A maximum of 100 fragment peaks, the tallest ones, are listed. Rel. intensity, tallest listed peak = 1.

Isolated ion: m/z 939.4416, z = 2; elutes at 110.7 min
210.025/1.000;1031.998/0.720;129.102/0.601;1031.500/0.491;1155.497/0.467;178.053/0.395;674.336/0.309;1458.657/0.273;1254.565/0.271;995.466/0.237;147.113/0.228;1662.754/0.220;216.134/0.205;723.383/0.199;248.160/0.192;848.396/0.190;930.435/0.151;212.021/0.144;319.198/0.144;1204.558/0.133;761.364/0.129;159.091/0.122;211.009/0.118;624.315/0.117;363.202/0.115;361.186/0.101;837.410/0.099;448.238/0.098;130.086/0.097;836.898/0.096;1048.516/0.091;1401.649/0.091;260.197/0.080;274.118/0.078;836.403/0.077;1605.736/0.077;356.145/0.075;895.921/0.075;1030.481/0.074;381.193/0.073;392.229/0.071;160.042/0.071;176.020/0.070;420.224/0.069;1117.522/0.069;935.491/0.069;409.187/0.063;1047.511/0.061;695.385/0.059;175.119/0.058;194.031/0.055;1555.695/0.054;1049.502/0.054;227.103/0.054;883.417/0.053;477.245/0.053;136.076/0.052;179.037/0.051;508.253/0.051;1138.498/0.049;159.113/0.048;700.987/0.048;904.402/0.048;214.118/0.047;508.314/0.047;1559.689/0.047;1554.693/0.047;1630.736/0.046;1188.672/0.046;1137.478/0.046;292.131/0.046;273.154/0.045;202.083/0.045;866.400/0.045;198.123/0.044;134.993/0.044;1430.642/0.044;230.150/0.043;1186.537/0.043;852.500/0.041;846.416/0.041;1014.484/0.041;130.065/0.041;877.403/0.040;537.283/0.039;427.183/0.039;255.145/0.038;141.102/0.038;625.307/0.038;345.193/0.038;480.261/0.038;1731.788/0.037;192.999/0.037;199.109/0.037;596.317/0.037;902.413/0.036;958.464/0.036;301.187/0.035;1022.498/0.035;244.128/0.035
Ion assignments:
ion	m/z
y1-H2O	129.102
y1-NH3	130.086
y1	147.113
b2-H2O	198.123
b2-NH3	199.109
b2	216.134
int PE	227.103
y2-H2O	230.150
y2	248.160
b3-H2O	255.145
b3	273.154
y3-H2O	301.187
y3	319.198
int PEE	356.145
a4	392.229
int GFGF	409.187
b4	420.224
int PEEA	427.183
y4	448.238
b5	477.245
a6	596.317
b6	624.315
y6	674.336
a7	695.385
b7	723.383
y7	761.364
y8	848.396
b16++	866.400
b8	883.417
y16++	895.921
precursor-H2O++	930.435
y9	995.466
b9	1030.481
b10	1117.522
y10-H2O	1137.478
y10	1155.497
b11-H2O	1186.537
b11	1204.558
y11	1254.565
y12	1401.649
b13	1430.642
y13	1458.657
b14	1559.689
y14	1605.736
b15	1630.736
y15	1662.754
b16	1731.788
Candidate: SKGFGFVC(cam)FSSPEEATK
Match probability: 0.99
Lower-ranked matches: -
Modifications: carbamidomethylation on C8
Monoisotopic mass: 1876.8666 Da

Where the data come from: Species listed for the study: Homo sapiens and Mus musculus. Protein digestion was performed with trypsin. MS instrument: Q Exactive.